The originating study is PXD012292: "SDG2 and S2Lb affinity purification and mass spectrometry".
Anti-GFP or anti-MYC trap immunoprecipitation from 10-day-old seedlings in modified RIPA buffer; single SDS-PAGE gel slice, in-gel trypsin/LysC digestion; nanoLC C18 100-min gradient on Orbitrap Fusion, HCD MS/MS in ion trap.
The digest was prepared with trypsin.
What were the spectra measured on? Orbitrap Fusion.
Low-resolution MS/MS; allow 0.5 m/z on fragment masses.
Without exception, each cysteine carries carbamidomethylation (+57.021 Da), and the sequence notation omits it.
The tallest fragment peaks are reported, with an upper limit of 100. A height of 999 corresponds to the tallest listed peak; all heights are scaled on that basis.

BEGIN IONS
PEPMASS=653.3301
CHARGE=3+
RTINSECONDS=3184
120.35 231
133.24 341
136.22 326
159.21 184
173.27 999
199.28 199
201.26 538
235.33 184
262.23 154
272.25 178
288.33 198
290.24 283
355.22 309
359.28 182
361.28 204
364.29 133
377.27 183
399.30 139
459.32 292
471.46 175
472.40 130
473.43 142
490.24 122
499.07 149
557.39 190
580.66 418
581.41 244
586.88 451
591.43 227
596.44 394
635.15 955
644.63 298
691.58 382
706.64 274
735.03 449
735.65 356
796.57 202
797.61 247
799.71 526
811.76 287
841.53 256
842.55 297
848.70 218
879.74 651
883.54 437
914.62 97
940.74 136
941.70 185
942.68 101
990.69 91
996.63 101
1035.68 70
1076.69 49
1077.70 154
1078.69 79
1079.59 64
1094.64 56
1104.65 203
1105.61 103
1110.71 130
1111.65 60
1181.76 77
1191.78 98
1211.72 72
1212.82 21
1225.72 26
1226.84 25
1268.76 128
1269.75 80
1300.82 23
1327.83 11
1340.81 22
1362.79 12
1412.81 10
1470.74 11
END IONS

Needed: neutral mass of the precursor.
Result 1956.968 Da; calc: (m/z − 1.00728) × 3.

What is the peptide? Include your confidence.
SLCESISANISSIHGNIR (confidence 0.99)

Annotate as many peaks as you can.
  173.27 a2
  201.26 b2
  288.33 y2
  355.22 y6 2+
  361.28 b3
  459.32 y4
  490.24 b4
  499.07 y9 2+
  586.88 y16 3+
  591.43 y11 2+
  596.44 y5
  635.15 y12 2+
  691.58 y13 2+
  735.03 y14 2+
  796.57 y7
  799.71 y15 2+
  848.70 b8
  879.74 y16 2+
  883.54 y8
  996.63 y9
  1110.71 y10
  1111.65 y10 13C
  1181.76 y11
  1268.76 y12
  1269.75 y12 13C
  1362.79 b13